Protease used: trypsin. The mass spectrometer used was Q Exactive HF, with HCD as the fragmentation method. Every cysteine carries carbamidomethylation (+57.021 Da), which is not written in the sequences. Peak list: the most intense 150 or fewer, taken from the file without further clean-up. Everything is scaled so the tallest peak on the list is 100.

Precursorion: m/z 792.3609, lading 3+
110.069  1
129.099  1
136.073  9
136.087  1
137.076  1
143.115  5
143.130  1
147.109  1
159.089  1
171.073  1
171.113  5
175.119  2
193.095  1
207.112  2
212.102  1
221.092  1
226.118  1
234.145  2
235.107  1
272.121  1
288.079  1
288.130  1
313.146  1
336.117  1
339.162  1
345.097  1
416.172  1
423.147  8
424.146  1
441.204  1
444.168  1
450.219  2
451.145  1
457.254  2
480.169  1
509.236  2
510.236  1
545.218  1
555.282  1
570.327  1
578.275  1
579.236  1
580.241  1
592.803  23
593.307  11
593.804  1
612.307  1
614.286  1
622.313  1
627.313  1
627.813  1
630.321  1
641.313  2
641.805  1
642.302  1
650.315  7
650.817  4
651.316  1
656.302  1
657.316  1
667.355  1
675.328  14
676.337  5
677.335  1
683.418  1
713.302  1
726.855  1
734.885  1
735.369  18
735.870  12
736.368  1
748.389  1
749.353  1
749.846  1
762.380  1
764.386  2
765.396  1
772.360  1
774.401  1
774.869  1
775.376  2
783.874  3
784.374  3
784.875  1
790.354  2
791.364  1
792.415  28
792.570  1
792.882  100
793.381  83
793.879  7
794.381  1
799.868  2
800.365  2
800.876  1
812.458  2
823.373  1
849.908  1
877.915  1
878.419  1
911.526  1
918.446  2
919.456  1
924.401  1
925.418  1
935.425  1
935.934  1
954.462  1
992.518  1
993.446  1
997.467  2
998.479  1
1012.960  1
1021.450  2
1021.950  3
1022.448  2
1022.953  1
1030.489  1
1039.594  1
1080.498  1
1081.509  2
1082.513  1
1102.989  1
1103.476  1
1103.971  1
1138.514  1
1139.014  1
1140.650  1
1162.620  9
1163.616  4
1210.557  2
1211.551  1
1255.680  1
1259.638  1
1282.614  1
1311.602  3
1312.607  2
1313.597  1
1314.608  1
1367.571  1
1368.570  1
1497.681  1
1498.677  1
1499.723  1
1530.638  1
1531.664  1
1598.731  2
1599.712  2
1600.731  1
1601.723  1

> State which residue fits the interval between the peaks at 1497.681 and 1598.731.
Observed difference: 101.050. Matching residue: threonine (T). Residue mass: 101.048.

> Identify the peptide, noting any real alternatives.
VAYGDDGVTWTEYKDPGASESK, almost certain

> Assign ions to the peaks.
136.073 imm. Y | 137.076 imm. Y isotope | 143.115 a2 | 159.089 imm. W | 171.113 b2 | 226.118 int PGA | 234.145 y2 | 272.121 int DGV | 288.079 int GDD | 336.117 int YGD | 450.219 y4 | 451.145 int YGDD | 578.275 y6 | 580.241 int WTEY | 656.302 y12 2+ | 657.316 y7-H2O | 675.328 y7 | 676.337 y7 isotope | 677.335 y7 2nd isotope | 749.353 y13 2+ | 790.354 y8 | 791.364 y8 isotope | 799.868 y14 2+ | 800.365 y14 2+ isotope | 877.915 y16 2+ | 878.419 y16 2+ isotope | 918.446 y9 | 919.456 y9 isotope | 935.425 y17 2+ | 935.934 y17 2+ isotope | 1021.450 y19 2+ | 1021.950 y19 2+ isotope | 1022.448 y19 2+ 2nd isotope | 1022.953 y19 2+ 3rd isotope | 1081.509 y10 | 1082.513 y10 isotope | 1102.989 y20 2+ | 1210.557 y11 | 1211.551 y11 isotope | 1311.602 y12 | 1312.607 y12 isotope | 1497.681 y13 | 1498.677 y13 isotope | 1598.731 y14

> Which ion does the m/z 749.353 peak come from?
The ion y13 2+ accounts for m/z 749.353: the last 13 residues (WTEYKDPGASESK), charge 2+.

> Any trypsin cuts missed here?
1 skipped, after K14.

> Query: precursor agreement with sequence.
The calculated m/z is 792.3606, so the error is +0.3 ppm.

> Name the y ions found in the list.
y2, y4, y6, y7, y8, y9, y10, y11, y12, y13, y14, y16, y17, y19 and y20.